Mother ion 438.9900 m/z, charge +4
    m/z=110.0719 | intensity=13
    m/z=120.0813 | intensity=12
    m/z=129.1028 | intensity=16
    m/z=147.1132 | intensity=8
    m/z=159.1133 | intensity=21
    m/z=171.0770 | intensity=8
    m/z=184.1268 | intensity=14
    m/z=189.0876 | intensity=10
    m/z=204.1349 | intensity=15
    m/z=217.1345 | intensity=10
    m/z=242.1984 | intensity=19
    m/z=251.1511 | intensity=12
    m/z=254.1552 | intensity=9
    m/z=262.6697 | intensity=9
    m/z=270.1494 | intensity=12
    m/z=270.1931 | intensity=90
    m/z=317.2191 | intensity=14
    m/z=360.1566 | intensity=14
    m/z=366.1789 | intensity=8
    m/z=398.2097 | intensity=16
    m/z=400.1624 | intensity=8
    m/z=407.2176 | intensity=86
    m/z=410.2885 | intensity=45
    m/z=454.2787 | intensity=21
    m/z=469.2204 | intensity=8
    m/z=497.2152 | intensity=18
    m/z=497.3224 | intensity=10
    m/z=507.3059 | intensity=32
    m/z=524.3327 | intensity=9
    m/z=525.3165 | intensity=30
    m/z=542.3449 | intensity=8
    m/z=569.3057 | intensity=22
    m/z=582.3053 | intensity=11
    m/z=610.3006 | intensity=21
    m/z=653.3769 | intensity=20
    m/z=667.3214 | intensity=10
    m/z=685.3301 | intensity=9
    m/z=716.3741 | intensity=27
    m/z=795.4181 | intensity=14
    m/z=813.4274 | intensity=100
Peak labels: {"147.1132": "y1+", "204.1349": "y2+", "317.2191": "y3+", "159.1133": "y3++", "454.2787": "y4+", "569.3057": "y5+", "716.3741": "y6+", "813.4274": "y7+", "407.2176": "y7++", "270.1931": "b2+", "184.1268": "b3++", "525.3165": "b5+", "653.3769": "b6+", "129.1028": "y1-H2O+", "795.4181": "y7-H2O+", "398.2097": "y7-H2O++", "507.3059": "b5-H2O+", "254.1552": "b5-H2O++", "242.1984": "a2+", "497.3224": "a5+", "171.0770": "internal TS-H2O", "189.0876": "internal TS", "251.1511": "internal HL", "360.1566": "internal PFD", "366.1789": "internal DHL", "400.1624": "internal FDH", "497.2152": "internal PFDH", "610.3006": "internal PFDHL", "667.3214": "internal PFDHLG", "110.0719": "imm(H)", "120.0813": "imm(F)"}
Likeliest peptide: RIPASQTSVPFDHLGK
Reliability: 0.90
Molecular formula: C78H125N23O23; Monoisotopic mass: 1751.9319 Da; Protein: Casein kinase I isoform epsilon (CSNK1E, P49674); Residues: 401-416; Species: Homo sapiens

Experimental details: Species sampled: Homo sapiens. Precursor fragmentation: HCD.